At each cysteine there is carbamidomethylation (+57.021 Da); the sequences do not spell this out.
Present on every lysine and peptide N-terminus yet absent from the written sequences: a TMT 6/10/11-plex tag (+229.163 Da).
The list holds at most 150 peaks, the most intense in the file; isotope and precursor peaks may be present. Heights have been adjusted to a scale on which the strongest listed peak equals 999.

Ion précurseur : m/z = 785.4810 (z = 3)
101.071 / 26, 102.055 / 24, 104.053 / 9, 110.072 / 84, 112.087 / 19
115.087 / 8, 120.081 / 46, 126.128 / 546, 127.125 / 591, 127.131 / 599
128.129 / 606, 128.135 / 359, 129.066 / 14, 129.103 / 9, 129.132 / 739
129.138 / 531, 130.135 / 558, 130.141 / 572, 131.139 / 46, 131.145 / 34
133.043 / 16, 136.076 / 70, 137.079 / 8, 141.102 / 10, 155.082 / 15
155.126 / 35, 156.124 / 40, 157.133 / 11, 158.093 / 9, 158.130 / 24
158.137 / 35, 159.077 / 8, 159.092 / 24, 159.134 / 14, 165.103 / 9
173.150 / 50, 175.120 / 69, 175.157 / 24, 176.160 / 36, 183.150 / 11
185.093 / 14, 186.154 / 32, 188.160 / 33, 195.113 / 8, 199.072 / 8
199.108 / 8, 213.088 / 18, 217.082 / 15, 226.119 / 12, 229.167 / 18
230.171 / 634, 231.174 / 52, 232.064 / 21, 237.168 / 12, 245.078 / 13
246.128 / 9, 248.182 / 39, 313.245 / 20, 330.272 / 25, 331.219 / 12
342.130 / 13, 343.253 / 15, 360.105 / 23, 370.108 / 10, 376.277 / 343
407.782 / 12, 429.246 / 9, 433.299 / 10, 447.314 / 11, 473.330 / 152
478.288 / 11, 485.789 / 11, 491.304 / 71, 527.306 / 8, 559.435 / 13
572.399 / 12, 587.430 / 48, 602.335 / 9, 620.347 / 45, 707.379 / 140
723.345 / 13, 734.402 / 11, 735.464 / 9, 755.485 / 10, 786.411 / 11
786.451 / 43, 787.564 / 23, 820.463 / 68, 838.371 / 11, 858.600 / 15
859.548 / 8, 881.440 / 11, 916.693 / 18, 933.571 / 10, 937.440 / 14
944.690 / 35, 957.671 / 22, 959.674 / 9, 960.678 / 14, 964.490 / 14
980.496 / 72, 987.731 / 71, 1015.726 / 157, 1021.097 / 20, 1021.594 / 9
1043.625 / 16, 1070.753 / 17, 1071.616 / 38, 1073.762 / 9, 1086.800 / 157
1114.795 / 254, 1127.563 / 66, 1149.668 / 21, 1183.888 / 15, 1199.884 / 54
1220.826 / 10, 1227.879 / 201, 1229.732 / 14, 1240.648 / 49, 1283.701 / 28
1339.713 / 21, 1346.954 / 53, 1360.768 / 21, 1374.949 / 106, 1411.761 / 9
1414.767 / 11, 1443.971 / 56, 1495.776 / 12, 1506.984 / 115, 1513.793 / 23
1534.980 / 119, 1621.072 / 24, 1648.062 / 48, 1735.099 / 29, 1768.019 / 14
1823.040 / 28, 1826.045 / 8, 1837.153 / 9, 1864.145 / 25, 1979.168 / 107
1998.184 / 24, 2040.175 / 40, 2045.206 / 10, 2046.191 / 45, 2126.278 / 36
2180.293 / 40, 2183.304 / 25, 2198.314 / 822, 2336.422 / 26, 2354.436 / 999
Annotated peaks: 102.055 E immonium; 120.081 F immonium; 126.128 reporter; 127.125 reporter; 127.131 reporter; 128.129 reporter; 128.135 reporter; 129.132 reporter; 129.138 reporter; 130.135 reporter; 130.141 reporter; 131.139 reporter; 131.145 reporter; 133.043 C(cam) immonium; 230.171 cleaved tag; 231.174 cleaved tag isotope; 376.277 y1; 491.304 y2; 559.435 a1; 587.430 b1; 602.335 y3-H2O; 620.347 y3; 707.379 y4; 820.463 y5; 916.693 a2; 944.690 b2; 980.496 y6; 987.731 a3; 1015.726 b3; 1086.800 a4; 1114.795 b4; 1127.563 y7; 1199.884 a5; 1227.879 b5; 1240.648 y8; 1339.713 y9; 1346.954 a6; 1374.949 b6; 1506.984 a7; 1534.980 b7; 1648.062 b8; 1735.099 b9; 1768.019 y11; 1864.145 b10; 1979.168 b11; 2354.436 p
Peptide call: KKAVLFCLSEDK
Match confidence: 99%
Elemental formula: C96[13C]16H188N20[15N]4O27S | Calculated mass: 2353.4215 Da | Error: -0.1 ppm | Explained intensity: 76% | Bond coverage: 11 of 11 | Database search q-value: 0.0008 | Species: Homo sapiens | Residues whose order the peaks leave open: none

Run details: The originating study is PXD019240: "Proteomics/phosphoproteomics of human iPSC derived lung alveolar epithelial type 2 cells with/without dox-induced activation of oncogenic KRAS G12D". Sample origin: Homo sapiens. The sample: strain: iPSC line with NKX2-1 GFP and SFTPC tdTomato reporters; material: iPSC-derived alveolar epithelial type 2 cells; genotype: doxycycline-inducible KRAS G12D in AAVS1; extract: whole proteome; tmt mix: doxycycline vs vehicle. Proteolysis: trypsin. Spectra from Q Exactive HF-X. Processing: isotope clusters collapsed and converted to charge 1; other peaks left as measured.